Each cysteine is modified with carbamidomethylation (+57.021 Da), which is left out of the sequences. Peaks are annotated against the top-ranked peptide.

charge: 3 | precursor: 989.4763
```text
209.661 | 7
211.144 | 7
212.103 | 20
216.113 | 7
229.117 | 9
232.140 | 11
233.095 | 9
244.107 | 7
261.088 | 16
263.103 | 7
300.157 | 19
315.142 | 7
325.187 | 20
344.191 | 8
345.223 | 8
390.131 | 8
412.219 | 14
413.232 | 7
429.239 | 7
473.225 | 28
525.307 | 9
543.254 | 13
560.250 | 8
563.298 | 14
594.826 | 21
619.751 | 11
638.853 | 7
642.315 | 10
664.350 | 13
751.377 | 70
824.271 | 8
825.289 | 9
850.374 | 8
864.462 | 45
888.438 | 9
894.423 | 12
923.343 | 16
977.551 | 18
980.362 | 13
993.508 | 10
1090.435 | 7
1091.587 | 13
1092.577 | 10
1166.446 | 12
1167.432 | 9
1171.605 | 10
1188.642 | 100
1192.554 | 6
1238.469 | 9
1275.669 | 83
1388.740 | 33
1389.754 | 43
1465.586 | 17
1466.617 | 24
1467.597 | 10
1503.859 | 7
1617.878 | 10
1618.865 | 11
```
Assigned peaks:
232.140 y2
345.223 y3
563.298 y5
664.350 y6
751.377 y7
864.462 y8
977.551 y9
1091.587 y10
1188.642 y11
594.826 y11^2+
1275.669 y12
1388.740 y13
261.088 b2
390.131 b3
824.271 b7
923.343 b8
980.362 b9
1166.446 b10
1465.586 b13
1171.605 y11-NH3
233.095 a2
212.103 int(PN)
216.113 int(GW-CO)
229.117 int(LD)
244.107 int(GW)
263.103 int(DF)
300.157 int(ALD)
325.187 int(PNL)
412.219 int(LSPN)
525.307 int(PNLIS)
1389.754 y13 isotope
Shortlist:
  MEEDGDFVGWALDILSPNLISTSMLGR, almost certain
Elemental formula: C130H204N32O43S2
Cleavages seen: 18 of 26
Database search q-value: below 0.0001
Protein match: Ribonuclease (Rnaseh2a, G3HCX0)
Position in protein: 83-109
Organism: Cricetulus griseus
Order not shown by the fragments: M1-E2, D4-F7, A11-D13, S23-M24, G26-R27

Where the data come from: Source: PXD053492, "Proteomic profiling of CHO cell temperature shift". The specimen is from Cricetulus griseus. The proteins had been digested by trypsin. Instrument: Orbitrap Eclipse (fragmentation by HCD).